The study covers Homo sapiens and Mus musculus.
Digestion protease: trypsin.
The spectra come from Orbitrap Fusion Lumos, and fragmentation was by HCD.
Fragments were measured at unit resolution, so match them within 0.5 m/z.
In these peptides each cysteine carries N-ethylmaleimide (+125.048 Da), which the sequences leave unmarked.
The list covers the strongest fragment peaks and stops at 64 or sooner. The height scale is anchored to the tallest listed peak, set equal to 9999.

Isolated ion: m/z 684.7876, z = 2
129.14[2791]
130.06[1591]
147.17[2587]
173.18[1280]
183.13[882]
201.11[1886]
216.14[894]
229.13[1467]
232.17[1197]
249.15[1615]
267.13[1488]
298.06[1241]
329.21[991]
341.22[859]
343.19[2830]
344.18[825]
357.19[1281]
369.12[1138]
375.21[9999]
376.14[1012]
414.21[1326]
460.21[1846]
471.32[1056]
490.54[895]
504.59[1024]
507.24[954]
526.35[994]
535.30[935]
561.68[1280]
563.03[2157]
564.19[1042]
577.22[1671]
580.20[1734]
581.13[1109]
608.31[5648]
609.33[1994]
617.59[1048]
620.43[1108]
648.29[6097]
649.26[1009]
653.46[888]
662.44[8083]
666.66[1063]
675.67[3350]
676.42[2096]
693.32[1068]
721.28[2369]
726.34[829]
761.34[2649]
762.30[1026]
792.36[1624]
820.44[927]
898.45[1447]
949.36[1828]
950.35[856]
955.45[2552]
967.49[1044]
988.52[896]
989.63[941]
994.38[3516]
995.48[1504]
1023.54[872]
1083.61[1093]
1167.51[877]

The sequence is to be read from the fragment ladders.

Given a precursor m/z of 684.7876 and a charge of 2+, the neutral mass equals 1367.561 Da.

Here is the y series, read from the C-terminus and starting from water plus a proton (19.018):
y1 147.17: +128.15 = K/Q
y2 375.21: +228.04 = C(+125.05)
y4 577.22: +202.01 = a mass that would fit A + M, or D + S, or T + T
y5 648.29: +71.07 = A
y6 761.34: +113.05 = L/I
y7 898.45: +137.11 = H
y8 955.45: +57.00 = G
y? 1083.61: +128.16 = a mass that would fit K/Q, or A + G
Spacing between the final y ion and MH+: 284.96 = a mass that would fit C(+125.05) + G, or E + R, or V + W

Here is the b series, read from the N-terminus and starting from a proton (1.007):
b? 343.19: +342.18 = a mass that would fit C(+125.05) + N, or R + W
b? 414.21: +71.02 = A
b? 471.32: +57.11 = G
b? 608.31: +136.99 = H
b? 721.28: +112.97 = L/I
b? 792.36: +71.08 = A
b? 994.38: +202.02 = a mass that would fit A + M, or D + S, or T + T
Remaining mass between the last b ion and MH+ - H2O: 356.18 = a mass that would fit C(+125.05) + K/Q

b 343.19 plus y 1083.61 differs from the neutral mass plus two protons by 57.22 = G

Together the steps give {284.96}GAGHLA{202.02}C(K/Q), with each open stretch written as its mass. L = Leu or Ile.

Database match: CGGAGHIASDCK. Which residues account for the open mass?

C(+125.05)G weighs 285.078, for the gap of 284.96.
SD weighs 202.059, for the gap of 202.02.
Calculated mass 1367.560 Da; observed 1367.561 Da.

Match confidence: firm, 99%
Assignments:
| m/z | ion |
|---|---|
| 147.17 | y1 |
| 375.21 | y2 |
| 577.22 | y4 |
| 648.29 | y5 |
| 761.34 | y6 |
| 898.45 | y7 |
| 955.45 | y8 |
| 1083.61 | y10 |
| 343.19 | b3 |
| 414.21 | b4 |
| 471.32 | b5 |
| 608.31 | b6 |
| 721.28 | b7 |
| 792.36 | b8 |
| 994.38 | b10 |
| 129.14 | y1-18 |
| 357.19 | y2-18 |
| 201.11 | a1 |
| 580.20 | a6 |
| 693.32 | a7 |
| 675.67 | precursor-18(2+) |
| 376.14 | y2 isotope |
| 609.33 | b6 isotope |
| 649.26 | y5 isotope |
| 762.30 | y6 isotope |
| 995.48 | b10 isotope |